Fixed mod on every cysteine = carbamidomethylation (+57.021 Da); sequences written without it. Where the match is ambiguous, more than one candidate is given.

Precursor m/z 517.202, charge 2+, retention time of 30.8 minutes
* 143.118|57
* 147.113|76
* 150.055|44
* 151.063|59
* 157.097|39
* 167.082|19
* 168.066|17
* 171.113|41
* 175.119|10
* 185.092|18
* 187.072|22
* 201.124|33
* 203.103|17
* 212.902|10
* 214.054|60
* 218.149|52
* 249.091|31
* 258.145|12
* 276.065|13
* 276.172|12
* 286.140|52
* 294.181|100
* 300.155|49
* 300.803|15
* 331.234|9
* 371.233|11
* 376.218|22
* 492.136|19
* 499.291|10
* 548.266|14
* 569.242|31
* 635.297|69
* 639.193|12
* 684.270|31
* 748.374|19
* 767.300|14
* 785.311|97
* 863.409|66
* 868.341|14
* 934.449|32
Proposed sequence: TM[Oxidation]TDCDFK (prob. 99%)
Chemical formula: C41H64N10O17S2
Calculated mass: 1032.3892 Da
Share of listed intensity explained: 36%
Bond coverage: 5 of 7
Protein: Sulfotransferase 1A1 (Sult1a1, P17988)
Protein positions: 279-286
Species: Rattus norvegicus
Measured neutral mass: 1032.389 Da
Matched peaks:
ion	m/z
y1	147.113
y2	294.181
y4	569.242
y5	684.270
y6	785.311
b2	249.091
y2-H2O	276.172
y6-H2O	767.300
b2-CH4SO	185.092
b3-CH4SO	286.140
int TDCD	492.136

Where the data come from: Sample source (organism): Rattus norvegicus. Sample details: strain: Sprague-Dawley; material: liver; treatment: disulfiram; dose: 100 mg/kg body weight; medium: standard diet; time: 12 weeks. Enzymatic digestion was performed using trypsin. Note that the data were acquired on Q Exactive with HCD fragmentation.